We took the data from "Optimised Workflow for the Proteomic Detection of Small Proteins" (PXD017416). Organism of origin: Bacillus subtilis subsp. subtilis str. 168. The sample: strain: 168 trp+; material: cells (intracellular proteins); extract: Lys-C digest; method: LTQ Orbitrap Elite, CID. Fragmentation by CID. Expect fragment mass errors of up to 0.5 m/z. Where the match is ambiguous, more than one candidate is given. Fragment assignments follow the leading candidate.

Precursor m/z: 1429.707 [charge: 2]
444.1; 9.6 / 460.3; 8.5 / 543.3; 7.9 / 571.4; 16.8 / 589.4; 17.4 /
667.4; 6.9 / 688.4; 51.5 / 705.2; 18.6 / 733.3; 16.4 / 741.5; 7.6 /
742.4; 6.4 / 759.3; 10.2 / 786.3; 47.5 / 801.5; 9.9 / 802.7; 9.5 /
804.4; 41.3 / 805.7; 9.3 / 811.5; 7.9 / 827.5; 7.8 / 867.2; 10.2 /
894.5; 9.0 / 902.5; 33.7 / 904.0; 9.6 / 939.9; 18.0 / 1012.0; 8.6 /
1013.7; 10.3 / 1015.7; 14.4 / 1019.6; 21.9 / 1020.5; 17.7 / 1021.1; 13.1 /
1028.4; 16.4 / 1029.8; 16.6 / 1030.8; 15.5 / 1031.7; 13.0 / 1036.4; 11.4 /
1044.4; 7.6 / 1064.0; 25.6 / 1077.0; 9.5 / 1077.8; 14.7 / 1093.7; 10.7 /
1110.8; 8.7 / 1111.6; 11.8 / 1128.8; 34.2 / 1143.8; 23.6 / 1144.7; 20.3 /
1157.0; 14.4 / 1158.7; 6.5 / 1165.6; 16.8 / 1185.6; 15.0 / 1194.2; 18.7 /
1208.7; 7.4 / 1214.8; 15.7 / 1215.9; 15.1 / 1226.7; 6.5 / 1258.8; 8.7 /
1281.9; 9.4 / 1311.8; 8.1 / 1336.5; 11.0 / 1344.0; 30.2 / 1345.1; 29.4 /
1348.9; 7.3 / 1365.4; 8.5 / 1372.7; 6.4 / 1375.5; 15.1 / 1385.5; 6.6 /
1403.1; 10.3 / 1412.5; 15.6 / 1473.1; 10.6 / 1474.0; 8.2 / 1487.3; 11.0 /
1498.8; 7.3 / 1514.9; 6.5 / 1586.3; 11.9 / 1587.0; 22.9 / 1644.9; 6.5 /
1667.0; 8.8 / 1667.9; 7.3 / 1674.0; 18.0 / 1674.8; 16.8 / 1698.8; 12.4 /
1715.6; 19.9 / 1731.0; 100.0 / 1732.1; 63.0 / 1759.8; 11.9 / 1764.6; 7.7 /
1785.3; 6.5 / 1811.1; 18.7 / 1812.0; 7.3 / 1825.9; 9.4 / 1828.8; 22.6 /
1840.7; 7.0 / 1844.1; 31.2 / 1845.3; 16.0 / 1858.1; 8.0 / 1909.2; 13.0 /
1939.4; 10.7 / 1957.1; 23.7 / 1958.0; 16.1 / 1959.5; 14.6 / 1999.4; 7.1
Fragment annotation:
y4 460.3
y5 589.4
y6 688.4
y7 801.5
y8 902.5
y10 1143.8
y11 1214.8
y12 1344.0
y13 1473.1
y14 1587.0
y15 1674.0
y16 1731.0
y17 1844.1
y19++ 1028.4
y20++ 1064.0
y22++ 1165.6
y23++ 1194.2
y24++ 1258.8
b8 733.3
b9 804.4
b11 1015.7
b12 1128.8
b13 1185.6
b17 1644.9
b19 1828.8
b20 1957.1
y5-H2O 571.4
y9-NH3 1013.7
y27-H2O++ 1385.5
b9-H2O 786.3
b12-H2O 1110.8
b12-NH3 1111.6
b16-NH3 1498.8
b18-NH3 1698.8
y10 isotope 1144.7
y11 isotope 1215.9
y12 isotope 1345.1
y13 isotope 1474.0
y16 isotope 1732.1
Rank 1: AVGDEGGFAPNLGSNEEALQTIVEAIEK (confidence 99%)
Mods: none
Monoisotopic mass: 2857.3981 Da
Share of listed intensity explained: 57%
Cleavages seen: 19 of 27
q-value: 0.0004
Taxon: Bacillus subtilis
Measured neutral mass: 2857.399 Da
Peptide ends: one end was not made by the enzyme
Order not shown by the fragments: A1-D4, G7-F8, P10-N11, A25-K28